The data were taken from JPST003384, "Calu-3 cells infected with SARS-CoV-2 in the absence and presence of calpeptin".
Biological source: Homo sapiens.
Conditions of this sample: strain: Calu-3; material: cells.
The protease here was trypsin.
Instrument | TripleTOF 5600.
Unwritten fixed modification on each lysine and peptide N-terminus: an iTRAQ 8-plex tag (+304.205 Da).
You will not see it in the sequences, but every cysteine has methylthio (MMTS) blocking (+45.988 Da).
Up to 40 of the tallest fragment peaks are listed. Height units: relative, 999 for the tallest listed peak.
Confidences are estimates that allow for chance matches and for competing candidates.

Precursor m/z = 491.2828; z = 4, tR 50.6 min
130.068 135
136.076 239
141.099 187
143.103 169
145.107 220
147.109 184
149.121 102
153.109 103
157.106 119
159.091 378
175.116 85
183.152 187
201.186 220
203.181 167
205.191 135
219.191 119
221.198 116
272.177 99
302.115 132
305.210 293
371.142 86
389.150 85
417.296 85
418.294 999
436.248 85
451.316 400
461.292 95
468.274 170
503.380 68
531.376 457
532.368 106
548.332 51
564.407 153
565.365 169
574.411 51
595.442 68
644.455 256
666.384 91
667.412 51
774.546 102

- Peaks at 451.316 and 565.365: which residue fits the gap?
  The residue matching the gap of 114.049 is asparagine (N), residue mass 114.043.

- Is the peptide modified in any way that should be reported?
  No, none.

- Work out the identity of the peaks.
  y1 = 451.32, y2 = 565.37, b1 = 418.29, b2 = 531.38, b3 = 644.46, y2-17 = 548.33, a2 = 503.38, imm Y = 136.08, imm W = 159.09, whole tag = 305.21

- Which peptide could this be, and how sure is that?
  LIIWDSYTTNK
Assignment confidence: confident, 98%
Could also be: none close

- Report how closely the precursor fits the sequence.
  The mass error is -3.2 ppm, as the calculated m/z is 491.2844.

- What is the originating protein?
  Guanine nucleotide-binding protein G(I)/G(S)/G(T) subunit beta-2 (GNB2, P62879), residues 79 to 89 (shared; other genes: 2).

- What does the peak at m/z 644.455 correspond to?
  For m/z 644.455, the assignment is b3: the first 3 residues (LII), charge 1+.